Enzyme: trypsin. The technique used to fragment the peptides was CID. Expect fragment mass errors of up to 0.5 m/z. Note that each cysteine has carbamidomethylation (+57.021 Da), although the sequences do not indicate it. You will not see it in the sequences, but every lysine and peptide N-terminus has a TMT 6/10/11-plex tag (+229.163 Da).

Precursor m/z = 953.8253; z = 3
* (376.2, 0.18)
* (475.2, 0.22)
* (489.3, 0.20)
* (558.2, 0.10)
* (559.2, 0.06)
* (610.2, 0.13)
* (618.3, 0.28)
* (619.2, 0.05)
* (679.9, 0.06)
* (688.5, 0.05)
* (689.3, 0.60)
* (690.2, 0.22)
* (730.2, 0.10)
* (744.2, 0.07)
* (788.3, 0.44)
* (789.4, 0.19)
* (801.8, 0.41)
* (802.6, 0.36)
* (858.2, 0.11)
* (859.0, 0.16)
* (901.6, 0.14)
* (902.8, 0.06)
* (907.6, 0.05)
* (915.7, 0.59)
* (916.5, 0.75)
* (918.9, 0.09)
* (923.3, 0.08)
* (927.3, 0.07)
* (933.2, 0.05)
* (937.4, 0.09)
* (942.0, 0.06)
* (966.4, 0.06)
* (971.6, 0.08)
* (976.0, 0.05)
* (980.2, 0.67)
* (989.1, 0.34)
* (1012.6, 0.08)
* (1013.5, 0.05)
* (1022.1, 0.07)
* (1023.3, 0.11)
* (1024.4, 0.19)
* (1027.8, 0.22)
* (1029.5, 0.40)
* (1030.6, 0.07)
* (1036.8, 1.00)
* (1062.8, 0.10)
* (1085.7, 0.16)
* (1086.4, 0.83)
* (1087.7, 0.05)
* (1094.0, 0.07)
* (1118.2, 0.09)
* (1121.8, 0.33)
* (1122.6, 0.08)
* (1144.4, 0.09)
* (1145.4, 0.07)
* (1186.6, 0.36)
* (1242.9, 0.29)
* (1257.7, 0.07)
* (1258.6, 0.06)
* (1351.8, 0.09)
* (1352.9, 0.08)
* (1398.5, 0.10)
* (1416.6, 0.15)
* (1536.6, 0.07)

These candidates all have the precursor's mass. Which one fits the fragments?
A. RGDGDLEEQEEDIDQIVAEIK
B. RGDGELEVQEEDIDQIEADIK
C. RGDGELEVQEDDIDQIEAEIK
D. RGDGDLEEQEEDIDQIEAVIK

A, i.e. RGDGDLEEQEEDIDQIVAEIK.

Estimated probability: 99%
Matched peaks: y1 376.2, y2 489.3, b3 558.2, y3 618.3, y3 isotope 619.2, b10++ 679.9, y4 689.3, y4 isotope 690.2, b5 730.2, b11++ 744.2, y5 788.3, y5 isotope 789.4, b12++ 801.8, b13++ 858.2, y6 901.6, y6 isotope 902.8, b14++ 915.7, b15++ 980.2, y7-NH3 1012.6, y7-NH3 isotope 1013.5, b16-H2O++ or b16-NH3++ 1027.8, y7 1029.5, y7 isotope 1030.6, b16++ 1036.8, b17++ 1086.4, b18++ 1121.8, y8 1144.4, y8 isotope 1145.4, b20++ 1242.9, y9 1257.7, y9 isotope 1258.6